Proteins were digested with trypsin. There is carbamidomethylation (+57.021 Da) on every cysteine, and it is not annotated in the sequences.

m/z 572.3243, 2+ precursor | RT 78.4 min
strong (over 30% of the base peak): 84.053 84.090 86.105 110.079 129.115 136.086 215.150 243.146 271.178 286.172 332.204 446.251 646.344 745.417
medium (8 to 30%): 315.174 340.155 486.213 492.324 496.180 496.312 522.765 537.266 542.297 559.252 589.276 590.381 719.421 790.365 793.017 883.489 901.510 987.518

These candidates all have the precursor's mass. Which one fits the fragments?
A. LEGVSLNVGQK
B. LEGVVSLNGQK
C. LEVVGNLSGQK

The answer is B, LEGVVSLNGQK. Matched ions (b and y): 3 for A, 5 for B and 3 for C.

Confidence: confident, 99%
Fragment assignments: internal-VVS (286.172) | y3-NH3 (315.174) | y3 (332.204) | y4 (446.251) | y5-NH3 (542.297) | y6 (646.344) | y7 (745.417) | y9-H2O (883.489) | y9 (901.510)